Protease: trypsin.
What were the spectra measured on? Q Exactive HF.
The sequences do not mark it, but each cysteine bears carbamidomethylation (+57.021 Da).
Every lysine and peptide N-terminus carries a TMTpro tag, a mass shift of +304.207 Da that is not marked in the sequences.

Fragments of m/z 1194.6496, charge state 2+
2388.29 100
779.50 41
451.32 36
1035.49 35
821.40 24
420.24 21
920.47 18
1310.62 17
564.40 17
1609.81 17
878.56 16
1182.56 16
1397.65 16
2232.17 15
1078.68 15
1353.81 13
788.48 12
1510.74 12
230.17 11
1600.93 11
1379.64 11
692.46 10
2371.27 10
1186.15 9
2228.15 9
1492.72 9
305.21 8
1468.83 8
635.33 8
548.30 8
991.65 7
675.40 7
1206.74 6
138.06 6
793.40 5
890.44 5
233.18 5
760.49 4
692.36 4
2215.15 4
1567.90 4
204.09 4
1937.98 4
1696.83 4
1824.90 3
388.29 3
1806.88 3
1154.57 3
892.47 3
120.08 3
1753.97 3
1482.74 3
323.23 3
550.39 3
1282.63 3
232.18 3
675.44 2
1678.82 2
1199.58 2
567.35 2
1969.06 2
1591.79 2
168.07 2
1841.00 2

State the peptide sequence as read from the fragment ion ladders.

From precursor m/z 1194.6496 and charge 2+, the neutral mass comes to 2387.285 Da.

Stepping through the y ions from the C-terminus, beginning from water plus a proton (19.018):
y1 451.32: +432.30 = K(+304.21)
y2 564.40: +113.08 = L/I
y3 692.46: +128.06 = Q
y4 779.50: +87.04 = S
y5 878.56: +99.06 = V
y6 991.65: +113.09 = L/I
y7 1078.68: +87.03 = S
y8 1206.74: +128.06 = Q
y9 1353.81: +147.07 = F
y10 1468.83: +115.02 = D
y11 1567.90: +99.07 = V
y 1753.97: +186.07 = a gap that could be W, or A + D, or E + G
y 1841.00: +87.03 = S
y 1969.06: +128.06 = Q
Delta mass, final y ion to intact peptide (MH+): 419.23 = D with the terminal +304.21

b ladder (N-terminus first), start = proton (1.007):
b1 420.24: +419.23 = D with the terminal +304.21
b2 548.30: +128.06 = Q
b3 635.33: +87.03 = S
b4 692.36: +57.03 = G
b5 821.40: +129.04 = E
b6 920.47: +99.07 = V
b7 1035.49: +115.02 = D
b8 1182.56: +147.07 = F
b9 1310.62: +128.06 = Q
b10 1397.65: +87.03 = S
b11 1510.74: +113.09 = L/I
b12 1609.81: +99.07 = V
b13 1696.83: +87.02 = S
b14 1824.90: +128.07 = Q
b15 1937.98: +113.08 = L/I
From the final b ion to the full peptide (MH+, water subtracted): 432.30 = K(+304.21)

The matched peptide reads DQSGEVDFQSLVSQLK and has a calculated mass of 2387.283 Da. The steps do not tell L from I, so the letters chosen there are not shown by the ladders.

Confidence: 99%
Marked peaks: 2388.29 (precursor), 779.50 (y4), 451.32 (y1), 1035.49 (b7), 821.40 (b5), 420.24 (b1), 920.47 (b6), 1310.62 (b9), 564.40 (y2), 1609.81 (b12), 878.56 (y5), 1182.56 (b8), 1397.65 (b10), 1078.68 (y7), 1353.81 (y9), 1510.74 (b11), 1379.64 (b10-H2O), 692.46 (y3), 1186.15 (precursor-NH3++), 1492.72 (b11-H2O), 305.21 (cleaved tag), 1468.83 (y10), 635.33 (b3), 548.30 (b2), 991.65 (y6), 1206.74 (y8), 793.40 (a5), 692.36 (b4), 1567.90 (y11), 1937.98 (b15), 1696.83 (b13), 1824.90 (b14), 1806.88 (b14-H2O), 1154.57 (a8), 892.47 (a6), 120.08 (imm F), 1753.97 (y13), 1482.74 (a11), 1282.63 (a9), 675.44 (y3-NH3), 1678.82 (b13-H2O), 1969.06 (y15), 1591.79 (b12-H2O), 1841.00 (y14)